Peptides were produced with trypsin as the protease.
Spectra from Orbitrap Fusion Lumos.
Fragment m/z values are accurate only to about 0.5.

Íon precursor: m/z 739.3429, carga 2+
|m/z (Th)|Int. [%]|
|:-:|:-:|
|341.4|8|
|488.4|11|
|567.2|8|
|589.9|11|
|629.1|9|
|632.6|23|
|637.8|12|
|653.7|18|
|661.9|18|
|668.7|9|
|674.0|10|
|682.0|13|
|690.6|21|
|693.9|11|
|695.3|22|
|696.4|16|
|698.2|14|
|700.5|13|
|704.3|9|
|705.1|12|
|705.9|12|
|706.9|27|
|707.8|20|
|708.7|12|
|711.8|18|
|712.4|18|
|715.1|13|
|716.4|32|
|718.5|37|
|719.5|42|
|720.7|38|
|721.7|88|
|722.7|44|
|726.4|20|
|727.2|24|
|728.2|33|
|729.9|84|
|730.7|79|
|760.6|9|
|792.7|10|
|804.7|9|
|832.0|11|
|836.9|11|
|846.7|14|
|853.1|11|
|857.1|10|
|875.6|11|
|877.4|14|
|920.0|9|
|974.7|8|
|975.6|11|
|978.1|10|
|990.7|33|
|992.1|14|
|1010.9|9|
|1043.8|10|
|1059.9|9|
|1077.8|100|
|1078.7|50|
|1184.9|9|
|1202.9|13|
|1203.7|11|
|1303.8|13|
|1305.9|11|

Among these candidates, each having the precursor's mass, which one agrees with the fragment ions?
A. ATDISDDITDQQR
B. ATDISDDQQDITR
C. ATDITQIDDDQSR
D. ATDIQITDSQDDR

Answer: B
How many b and y ions match? 10 for A, 14 for B, 6 for C and 5 for D.

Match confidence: very high
Labelled peaks: y5 632.6; y6 760.6; y7 875.6; y8 990.7; y9 1077.8; y11 1305.9; y11(2+) 653.7; y12(2+) 704.3; b5 488.4; b7 718.5; b8 846.7; b9 974.7; b11 1202.9; b12 1303.8; b7-H2O 700.5; b11-H2O 1184.9; p-H2O(2+) 729.9; y9+i 1078.7